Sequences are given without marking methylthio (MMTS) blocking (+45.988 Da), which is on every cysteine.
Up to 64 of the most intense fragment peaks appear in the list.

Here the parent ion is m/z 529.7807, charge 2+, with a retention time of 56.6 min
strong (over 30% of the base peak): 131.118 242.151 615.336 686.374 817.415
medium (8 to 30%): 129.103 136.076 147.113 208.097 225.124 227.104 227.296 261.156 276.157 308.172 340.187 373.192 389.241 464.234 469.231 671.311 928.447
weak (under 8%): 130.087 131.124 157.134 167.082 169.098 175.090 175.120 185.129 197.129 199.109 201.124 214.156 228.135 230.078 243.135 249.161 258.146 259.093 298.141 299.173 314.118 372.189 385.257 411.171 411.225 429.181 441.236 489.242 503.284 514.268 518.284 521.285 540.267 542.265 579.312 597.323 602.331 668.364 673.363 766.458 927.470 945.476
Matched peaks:
129.103	y1-H2O
130.087	y1-NH3
147.113	y1
169.098	int(AP)
199.109	int(PE-CO)
214.156	a2
225.124	b2-NH3
227.104	int(PE)
242.151	b2
243.135	int(EL)
258.146	y2-H2O
276.157	y2
298.141	int(APE)
308.172	y5++
340.187	int(PEL)
373.192	b3
389.241	y3
411.225	int(APEL)
429.181	int(MAPE)
464.234	y8-H2O++
469.231	int(PELE)
518.284	y4
597.323	y5-H2O
615.336	y5
668.364	y6-H2O
686.374	y6
817.415	y7
927.470	y8-H2O
928.447	y8-NH3
945.476	y8
Rank 1: LQMAPELEK (prob. 99%)
Precursor error: -0.9 ppm
Explained intensity: 71%
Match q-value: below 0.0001
Precursor neutral mass: 1057.547 Da

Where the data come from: Organism(s): Arabidopsis thaliana. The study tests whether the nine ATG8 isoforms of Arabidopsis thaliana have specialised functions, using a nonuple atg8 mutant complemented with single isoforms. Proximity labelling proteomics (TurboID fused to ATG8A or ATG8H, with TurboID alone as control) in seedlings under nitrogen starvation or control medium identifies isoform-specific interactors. Seedlings in ½ MS or nitrogen-free ½ MS overnight, 50 µM biotin 1 h; streptavidin pull-down, on-bead trypsin digestion; nanoLC C18 120 min gradient, Orbitrap Exploris 480 DDA with FAIMS (CV −45/−60/−75 V). Experimental condition: strain: Col-0; material: seedlings, 7-day-old; extract: streptavidin pull-down of biotinylated proteins, on-bead trypsin digest. Digest: trypsin. Fragment spectra were generated by HCD and measured on Orbitrap Exploris 480.